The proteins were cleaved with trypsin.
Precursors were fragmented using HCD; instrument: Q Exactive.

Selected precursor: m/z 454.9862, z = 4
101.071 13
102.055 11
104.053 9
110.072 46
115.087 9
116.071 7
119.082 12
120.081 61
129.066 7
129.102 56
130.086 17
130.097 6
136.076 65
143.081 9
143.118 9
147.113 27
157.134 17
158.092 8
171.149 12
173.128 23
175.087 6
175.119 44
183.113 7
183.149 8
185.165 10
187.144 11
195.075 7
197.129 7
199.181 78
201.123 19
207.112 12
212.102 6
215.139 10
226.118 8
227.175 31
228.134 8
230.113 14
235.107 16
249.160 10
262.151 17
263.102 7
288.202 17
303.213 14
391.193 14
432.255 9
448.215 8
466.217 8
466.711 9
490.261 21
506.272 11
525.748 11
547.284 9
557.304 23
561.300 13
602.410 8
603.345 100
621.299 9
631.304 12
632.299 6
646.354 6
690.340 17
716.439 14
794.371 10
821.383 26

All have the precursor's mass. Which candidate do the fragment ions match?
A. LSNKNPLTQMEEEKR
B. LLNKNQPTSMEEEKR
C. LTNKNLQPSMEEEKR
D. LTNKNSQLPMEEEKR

It is A, LSNKNPLTQMEEEKR. Compare the matched b and y ions: 9 for A, 7 for B, 7 for C and 7 for D.

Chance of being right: 99%
Fragment matches: y_1 175.119, y_2 303.213, y_3 432.255, y_4 561.300, y_5 690.340, y_6 821.383, y_8++ 525.748, b_2 201.123, b_5 557.304, y_1-NH3 158.092, y_7-H2O++ 466.217, y_7-NH3++ 466.711, b_2-H2O 183.113, b_9-NH3++ 490.261, a_2 173.128, imm(Q) 101.071, imm(E) 102.055, imm(M) 104.053